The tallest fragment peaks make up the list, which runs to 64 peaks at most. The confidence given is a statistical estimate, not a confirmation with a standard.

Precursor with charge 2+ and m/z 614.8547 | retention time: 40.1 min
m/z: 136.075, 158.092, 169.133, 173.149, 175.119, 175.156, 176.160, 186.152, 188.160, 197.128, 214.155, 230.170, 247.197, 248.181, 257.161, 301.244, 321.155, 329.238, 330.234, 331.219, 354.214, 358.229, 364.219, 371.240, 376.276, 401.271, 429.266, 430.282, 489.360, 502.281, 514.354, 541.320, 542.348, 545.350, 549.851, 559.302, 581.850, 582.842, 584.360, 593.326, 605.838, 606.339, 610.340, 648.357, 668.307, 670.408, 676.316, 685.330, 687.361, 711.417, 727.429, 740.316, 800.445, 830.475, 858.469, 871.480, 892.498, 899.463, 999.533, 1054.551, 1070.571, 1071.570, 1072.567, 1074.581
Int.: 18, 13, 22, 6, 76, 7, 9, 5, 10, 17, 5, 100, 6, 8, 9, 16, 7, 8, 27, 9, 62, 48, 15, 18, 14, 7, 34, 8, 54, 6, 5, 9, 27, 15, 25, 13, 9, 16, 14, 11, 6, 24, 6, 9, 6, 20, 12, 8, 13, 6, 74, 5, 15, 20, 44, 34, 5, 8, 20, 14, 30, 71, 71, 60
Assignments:
175.12	y1 +R
371.24	y3 +PV
502.28	y4 +M
559.30	y5 +G
687.36	y6 +Q
800.45	y7 +L
871.48	y8 +A
358.23	b1 +[TMT6plex]-Q
429.27	b2 +A
542.35	b3 +L
670.41	b4 +Q
727.43	b5 +G
858.47	b6 +M
158.09	y1-17
257.16	y2-17
354.21	y3-17
330.23	a1
401.27	a2
514.35	a3
830.48	a6
606.34	precursor-17^2+
169.13	int. PV-28
197.13	int. PV
230.17	intact tag
Matches:
#1 [TMT6plex]-QALQGMPVR, 99%
PTMs: a TMT 6/10/11-plex tag on the N-terminus; Theoretical neutral mass: 1227.6961 Da; Error: -1.0 ppm; Bond coverage: 7 of 8
Probably mixed in: [TMT6plex]-TLTPSYYR/2 at m/z 615.34, with b3 545.35, y5 685.33, b6 892.50, y7 899.46

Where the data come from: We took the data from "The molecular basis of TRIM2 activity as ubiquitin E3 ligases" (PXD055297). The study's record names Homo sapiens and Mus musculus. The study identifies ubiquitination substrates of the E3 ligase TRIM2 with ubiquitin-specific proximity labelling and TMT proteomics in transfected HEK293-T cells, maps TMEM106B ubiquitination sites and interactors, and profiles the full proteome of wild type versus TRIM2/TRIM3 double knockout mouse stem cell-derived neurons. Cleaved with trypsin. The experiment used HCD for fragmentation.